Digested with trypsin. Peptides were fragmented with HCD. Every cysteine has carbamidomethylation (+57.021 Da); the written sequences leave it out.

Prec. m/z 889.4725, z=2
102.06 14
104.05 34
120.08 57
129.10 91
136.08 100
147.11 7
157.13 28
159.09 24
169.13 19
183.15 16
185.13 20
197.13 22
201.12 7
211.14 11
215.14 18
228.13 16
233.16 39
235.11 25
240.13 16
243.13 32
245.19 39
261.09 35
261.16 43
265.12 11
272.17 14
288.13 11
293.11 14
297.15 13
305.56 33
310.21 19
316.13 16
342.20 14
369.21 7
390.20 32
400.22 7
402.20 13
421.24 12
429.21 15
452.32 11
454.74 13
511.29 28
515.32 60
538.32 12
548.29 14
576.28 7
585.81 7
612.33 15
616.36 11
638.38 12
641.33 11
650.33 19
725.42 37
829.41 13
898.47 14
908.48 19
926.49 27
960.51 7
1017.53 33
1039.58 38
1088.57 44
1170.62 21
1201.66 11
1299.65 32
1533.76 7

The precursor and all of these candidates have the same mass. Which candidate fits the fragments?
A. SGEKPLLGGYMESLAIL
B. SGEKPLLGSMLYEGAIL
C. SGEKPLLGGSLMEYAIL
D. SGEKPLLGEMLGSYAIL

C: SGEKPLLGGSLMEYAIL. Count the b and y ions that match: 5 for A, 5 for B, 11 for C and 7 for D.

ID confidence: secure
Fragment assignments: E immonium = 102.06 | M immonium = 104.05 | Y immonium = 136.08 | int. LGG = 228.13 | y2 = 245.19 | b4 = 402.20 | int. KPLL = 452.32 | b10-H2O++ = 454.74 | b11-H2O++ = 511.29 | b12++ = 585.81 | b6 = 612.33 | b13-H2O++ = 641.33 | b13++ = 650.33 | b7 = 725.42 | b10-H2O = 908.48 | b10 = 926.49 | b11 = 1039.58 | b12 = 1170.62 | b13 = 1299.65 | b15 = 1533.76